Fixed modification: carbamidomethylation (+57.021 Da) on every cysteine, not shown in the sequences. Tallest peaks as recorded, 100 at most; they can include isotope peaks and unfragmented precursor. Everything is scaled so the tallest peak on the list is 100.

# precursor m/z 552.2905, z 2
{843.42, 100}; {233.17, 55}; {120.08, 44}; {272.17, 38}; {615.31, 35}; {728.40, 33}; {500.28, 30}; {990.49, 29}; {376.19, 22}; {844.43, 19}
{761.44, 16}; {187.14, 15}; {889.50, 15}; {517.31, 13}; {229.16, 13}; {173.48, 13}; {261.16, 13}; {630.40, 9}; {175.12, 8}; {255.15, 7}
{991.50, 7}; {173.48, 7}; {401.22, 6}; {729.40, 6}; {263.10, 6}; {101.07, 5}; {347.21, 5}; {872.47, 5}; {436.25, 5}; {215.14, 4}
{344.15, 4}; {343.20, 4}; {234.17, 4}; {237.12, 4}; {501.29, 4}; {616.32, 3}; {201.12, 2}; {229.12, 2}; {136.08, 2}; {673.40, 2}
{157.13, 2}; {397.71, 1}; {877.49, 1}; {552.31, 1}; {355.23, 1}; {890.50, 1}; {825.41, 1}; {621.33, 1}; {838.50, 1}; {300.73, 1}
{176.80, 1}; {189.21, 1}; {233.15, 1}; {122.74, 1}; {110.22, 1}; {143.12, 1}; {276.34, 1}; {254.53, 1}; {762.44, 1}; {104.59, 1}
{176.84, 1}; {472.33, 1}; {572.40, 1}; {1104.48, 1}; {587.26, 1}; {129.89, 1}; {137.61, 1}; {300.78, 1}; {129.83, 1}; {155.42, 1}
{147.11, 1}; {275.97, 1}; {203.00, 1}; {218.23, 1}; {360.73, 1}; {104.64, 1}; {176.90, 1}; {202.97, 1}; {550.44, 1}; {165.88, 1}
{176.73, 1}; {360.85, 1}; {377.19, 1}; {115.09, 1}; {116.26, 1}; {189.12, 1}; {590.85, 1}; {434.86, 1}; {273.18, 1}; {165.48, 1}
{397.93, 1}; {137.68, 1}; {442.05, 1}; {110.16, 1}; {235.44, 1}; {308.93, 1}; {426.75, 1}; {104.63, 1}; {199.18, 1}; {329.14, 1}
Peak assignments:
ion	m/z
y1	175.12
y2	272.17
y3	401.22
y4	500.28
y5	615.31
y6	728.40
y7	843.42
y8	990.49
b2	261.16
b3	376.19
y2-NH3	255.15
y7-H2O	825.41
a2	233.17
int. DL-CO	201.12
int. DL	229.12
int. FD	263.10
int. DLD	344.15
imm(F)	120.08
a2 13C	234.17
y2 13C	273.18
b3 13C	377.19
y4 13C	501.29
y5 13C	616.32
y6 13C	729.40
y7 13C	844.43
y8 13C	991.50
Candidate: LFDLDVEPR
Probability correct: 0.99
Formula: C50H78N12O16
Precursor error: +0.5 ppm
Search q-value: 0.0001
From protein: Lysine--tRNA ligase (lysS, Q729H5)
Precursor neutral mass: 1102.566 Da
Order not shown by the fragments: none

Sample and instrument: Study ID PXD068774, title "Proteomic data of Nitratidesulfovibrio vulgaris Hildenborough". Species sampled: Nitratidesulfovibrio vulgaris str. Hildenborough. Experimental condition: strain: Hildenborough DSM 644; material: whole cell pellet; treatment: no sulfamethoxazole; dose: 0 µM; medium: hydrogen, acetate, sulfate; time: day 31, late stationary phase; extract: tryptic digest of crude extract. enzyme=trypsin. How were the spectra acquired? On Orbitrap Fusion, using HCD.